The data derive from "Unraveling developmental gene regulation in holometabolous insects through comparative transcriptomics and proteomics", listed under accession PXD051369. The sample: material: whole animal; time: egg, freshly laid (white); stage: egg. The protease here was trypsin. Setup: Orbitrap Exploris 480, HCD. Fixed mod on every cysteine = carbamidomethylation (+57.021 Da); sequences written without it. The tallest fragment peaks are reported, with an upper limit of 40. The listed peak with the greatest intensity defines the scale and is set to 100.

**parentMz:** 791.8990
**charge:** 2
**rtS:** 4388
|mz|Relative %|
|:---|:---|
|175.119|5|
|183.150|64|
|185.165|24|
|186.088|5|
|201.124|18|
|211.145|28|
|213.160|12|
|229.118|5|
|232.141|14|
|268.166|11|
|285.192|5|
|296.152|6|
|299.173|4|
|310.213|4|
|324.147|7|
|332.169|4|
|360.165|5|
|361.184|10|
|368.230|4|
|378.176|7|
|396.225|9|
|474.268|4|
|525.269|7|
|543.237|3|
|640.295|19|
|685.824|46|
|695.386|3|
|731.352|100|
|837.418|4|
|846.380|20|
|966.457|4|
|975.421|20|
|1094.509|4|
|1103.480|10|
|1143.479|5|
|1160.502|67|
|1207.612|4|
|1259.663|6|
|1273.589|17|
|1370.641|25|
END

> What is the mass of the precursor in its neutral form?
A neutral mass of 1581.783 Da follows from (m/z − 1.00728) × 2.

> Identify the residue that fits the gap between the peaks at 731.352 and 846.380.
They sit 115.028 apart, and that matches aspartate (D) (residue mass 115.027).

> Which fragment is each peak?
175.119  y1
232.141  y2
361.184  y3
474.268  y4
731.352  y6
846.380  y7
975.421  y8
1103.480  y9
1160.502  y10
1273.589  y11
1370.641  y12
685.824  y12(2+)
213.160  b2
310.213  b3
543.237  y9-H2O(2+)
1143.479  y10-NH3
185.165  a2
183.150  PL-CO internal
186.088  GQ internal
211.145  PL internal
268.166  PLG internal
299.173  LGQ internal
396.225  PLGQ internal
525.269  PLGQE internal
640.295  PLGQED internal

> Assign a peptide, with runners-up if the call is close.
IVPLGQEDPCIEGR
Est. probability: 99%

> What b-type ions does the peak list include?
b2 and b3.